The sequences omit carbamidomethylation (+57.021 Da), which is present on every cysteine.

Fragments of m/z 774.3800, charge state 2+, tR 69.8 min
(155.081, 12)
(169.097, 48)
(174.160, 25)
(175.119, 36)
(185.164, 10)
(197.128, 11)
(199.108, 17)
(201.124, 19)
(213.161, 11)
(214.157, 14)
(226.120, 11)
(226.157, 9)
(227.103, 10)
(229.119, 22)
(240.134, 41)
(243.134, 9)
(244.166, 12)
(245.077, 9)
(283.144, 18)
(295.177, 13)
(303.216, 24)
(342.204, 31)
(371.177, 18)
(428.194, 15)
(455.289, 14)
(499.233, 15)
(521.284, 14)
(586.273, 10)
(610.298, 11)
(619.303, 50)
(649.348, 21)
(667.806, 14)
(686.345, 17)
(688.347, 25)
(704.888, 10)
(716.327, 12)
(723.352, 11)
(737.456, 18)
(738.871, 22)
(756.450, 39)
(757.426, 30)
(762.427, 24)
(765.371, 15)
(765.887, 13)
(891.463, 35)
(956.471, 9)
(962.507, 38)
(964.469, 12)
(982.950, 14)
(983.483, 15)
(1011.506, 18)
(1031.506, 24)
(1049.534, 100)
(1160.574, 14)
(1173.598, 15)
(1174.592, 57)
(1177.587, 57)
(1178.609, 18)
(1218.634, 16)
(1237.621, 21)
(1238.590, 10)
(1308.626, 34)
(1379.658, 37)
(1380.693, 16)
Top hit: APAMQSAELQFAQR [99%]
Modified residues: none | Chemical formula: C66H106N20O21S | Monoisotopic mass: 1546.7562 Da | Error: -7.0 ppm | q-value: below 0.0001 | Order not fixed by the main ion series: F11-Q13
Fragment assignments: y1 175.119; y4 521.284; y5 649.348; y6 762.427; y7 891.463; y8 962.507; y9 1049.534; y10 1177.587; y11 1308.626; y12 1379.658; y13++ 738.871; b2 169.097; b3 240.134; b4 371.177; b5 499.233; b6 586.273; y10-NH3 1160.574; prec-H2O++ 765.371; prec-NH3++ 765.887; internal EL 243.134; internal PAMQ 428.194

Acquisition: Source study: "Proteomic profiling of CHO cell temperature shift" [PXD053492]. Origin (species): Cricetulus griseus. Conditions of this sample: strain: CHO-K1 (monoclonal antibody producing); material: cells; medium: SFM-II; treatment: 37 °C (no shift). The proteins were cleaved with trypsin. The peptide ions were fragmented by HCD; the mass spectrometer was Orbitrap Eclipse.